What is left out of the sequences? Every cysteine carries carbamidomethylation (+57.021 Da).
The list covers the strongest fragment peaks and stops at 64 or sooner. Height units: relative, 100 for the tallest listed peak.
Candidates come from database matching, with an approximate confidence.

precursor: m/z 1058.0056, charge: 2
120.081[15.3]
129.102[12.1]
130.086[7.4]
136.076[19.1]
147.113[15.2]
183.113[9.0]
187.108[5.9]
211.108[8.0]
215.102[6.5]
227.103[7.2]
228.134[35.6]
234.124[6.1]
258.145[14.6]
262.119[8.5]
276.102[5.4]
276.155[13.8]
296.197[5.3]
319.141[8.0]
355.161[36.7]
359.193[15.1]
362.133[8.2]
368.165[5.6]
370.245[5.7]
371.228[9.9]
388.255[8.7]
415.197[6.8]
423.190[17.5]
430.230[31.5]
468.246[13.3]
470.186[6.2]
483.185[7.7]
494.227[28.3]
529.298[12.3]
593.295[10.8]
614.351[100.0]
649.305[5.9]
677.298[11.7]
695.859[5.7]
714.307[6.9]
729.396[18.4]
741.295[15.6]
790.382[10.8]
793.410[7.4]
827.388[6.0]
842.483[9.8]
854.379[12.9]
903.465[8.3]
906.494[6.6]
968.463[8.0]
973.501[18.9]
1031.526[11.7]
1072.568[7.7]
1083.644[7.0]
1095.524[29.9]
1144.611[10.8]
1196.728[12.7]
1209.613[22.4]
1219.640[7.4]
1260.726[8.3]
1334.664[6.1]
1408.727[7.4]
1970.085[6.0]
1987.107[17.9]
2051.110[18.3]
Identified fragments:
m/z 147.113: y1 +K
m/z 388.255: y3 +QI
m/z 614.351: y5 +PE
m/z 973.501: y8 +MLD
m/z 1072.568: y9 +V
m/z 1219.640: y10 +F
m/z 1334.664: y11 +D
m/z 228.134: b2 +LN
m/z 129.102: y1-H2O
m/z 130.086: y1-NH3
m/z 370.245: y3-H2O
m/z 371.228: y3-NH3
m/z 211.108: b2-NH3
m/z 415.197: b4-NH3
m/z 319.141: internal NFG
m/z 355.161: internal PEQ
m/z 368.165: internal FGY
m/z 468.246: internal PEQI
m/z 470.186: internal DPEQ
m/z 483.185: internal FGYD
m/z 120.081: imm. F
m/z 136.076: imm. Y
Peptide call: LNFGYDADFVMLDPEQIK
Confidence: 0.99
Chemical formula: C97H143N21O30S | Theoretical neutral mass: 2114.0030 Da | Precursor error: -3.0 ppm | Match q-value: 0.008 | Precursor neutral mass: 2113.997 Da

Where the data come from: Species in the dataset: Spodoptera frugiperda and Trichoplusia ni. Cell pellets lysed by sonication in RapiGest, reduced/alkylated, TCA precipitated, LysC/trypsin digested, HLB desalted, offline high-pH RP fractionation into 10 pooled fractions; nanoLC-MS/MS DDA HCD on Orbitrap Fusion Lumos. The sample: strain: Sf21; material: cells; extract: tryptic peptides, high pH reversed-phase prefractionated; method: MaxQuant Andromeda peak list, HCD FTMS. Digestion was done with trypsin. The peak lists were processed by MaxQuant, which moves fragments of known charge to their 1+ m/z.